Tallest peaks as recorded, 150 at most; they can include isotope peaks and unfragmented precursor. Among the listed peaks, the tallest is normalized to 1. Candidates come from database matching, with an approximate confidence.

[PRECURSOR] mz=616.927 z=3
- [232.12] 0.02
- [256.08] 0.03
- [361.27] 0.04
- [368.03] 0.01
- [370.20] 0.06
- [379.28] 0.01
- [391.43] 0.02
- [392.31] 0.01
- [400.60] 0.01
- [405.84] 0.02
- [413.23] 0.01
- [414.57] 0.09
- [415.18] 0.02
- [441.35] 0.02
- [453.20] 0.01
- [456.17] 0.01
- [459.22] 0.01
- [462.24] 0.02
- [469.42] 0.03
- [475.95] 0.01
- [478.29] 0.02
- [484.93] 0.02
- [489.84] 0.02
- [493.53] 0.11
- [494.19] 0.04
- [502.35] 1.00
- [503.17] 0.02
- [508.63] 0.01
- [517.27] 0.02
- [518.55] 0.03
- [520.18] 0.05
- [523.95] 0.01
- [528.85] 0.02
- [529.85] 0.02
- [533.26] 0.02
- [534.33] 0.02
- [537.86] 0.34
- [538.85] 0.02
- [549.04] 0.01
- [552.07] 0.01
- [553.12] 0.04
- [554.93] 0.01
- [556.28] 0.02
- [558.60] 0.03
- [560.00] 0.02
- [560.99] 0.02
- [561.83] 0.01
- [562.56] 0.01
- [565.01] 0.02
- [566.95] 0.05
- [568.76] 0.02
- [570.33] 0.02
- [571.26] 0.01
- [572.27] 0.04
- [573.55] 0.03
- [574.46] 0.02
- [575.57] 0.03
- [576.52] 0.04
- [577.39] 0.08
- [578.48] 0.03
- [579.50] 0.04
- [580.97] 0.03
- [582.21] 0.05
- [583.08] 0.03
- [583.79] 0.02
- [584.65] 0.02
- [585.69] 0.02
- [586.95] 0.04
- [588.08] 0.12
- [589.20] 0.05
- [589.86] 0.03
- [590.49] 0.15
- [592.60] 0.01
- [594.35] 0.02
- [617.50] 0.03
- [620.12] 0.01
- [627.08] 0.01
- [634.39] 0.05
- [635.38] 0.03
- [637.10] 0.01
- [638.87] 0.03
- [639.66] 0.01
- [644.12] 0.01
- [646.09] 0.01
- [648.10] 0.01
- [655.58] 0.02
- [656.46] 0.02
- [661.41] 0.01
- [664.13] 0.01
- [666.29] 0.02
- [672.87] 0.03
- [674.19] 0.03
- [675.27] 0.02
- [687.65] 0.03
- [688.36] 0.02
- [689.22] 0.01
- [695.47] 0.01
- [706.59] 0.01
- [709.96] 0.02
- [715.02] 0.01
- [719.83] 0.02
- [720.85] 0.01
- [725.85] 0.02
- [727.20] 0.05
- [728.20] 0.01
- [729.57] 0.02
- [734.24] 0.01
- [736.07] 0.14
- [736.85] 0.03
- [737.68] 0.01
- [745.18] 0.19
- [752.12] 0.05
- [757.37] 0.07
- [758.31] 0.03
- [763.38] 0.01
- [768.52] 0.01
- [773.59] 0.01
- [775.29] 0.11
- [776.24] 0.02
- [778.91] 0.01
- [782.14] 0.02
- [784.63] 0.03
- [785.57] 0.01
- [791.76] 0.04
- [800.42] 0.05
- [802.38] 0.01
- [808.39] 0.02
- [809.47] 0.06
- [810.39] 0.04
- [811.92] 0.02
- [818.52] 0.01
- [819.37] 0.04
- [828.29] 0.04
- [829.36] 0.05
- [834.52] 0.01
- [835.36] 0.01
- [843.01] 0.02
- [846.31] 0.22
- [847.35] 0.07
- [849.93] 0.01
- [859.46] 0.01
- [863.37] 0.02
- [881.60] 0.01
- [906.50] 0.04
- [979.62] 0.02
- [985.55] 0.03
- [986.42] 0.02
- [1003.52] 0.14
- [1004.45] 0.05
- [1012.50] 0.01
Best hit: GC[+71.0371]EPDTTAPSGQNESER (confidence 75%)
Precursor neutral mass: 1847.759 Da
Peak annotations: 414.57 -> b8-H2O++ | 493.53 -> y9-H2O++ or y9-NH3++ | 502.35 -> y9++ | 520.18 -> y4 | 537.86 -> y10++ | 588.08 -> y11++ | 634.39 -> y5 | 674.19 -> b6 | 736.07 -> y14-H2O++ | 745.18 -> y14++ or y6-NH3 | 775.29 -> b7 | 776.24 -> b7 isotope | 819.37 -> y7 | 846.31 -> b8 | 847.35 -> b8 isotope | 906.50 -> y8 | 1003.52 -> y9 | 1004.45 -> y9 isotope

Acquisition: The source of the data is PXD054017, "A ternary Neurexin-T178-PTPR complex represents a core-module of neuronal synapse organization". Species listed for the study: Mus musculus and Rattus norvegicus. The sample: material: brain membrane fraction; treatment: affinity purification with anti-XKR6; method: Orbitrap Elite, CID top10. Digestion enzyme: trypsin. The fragment scans are low resolution (about ±0.5 m/z).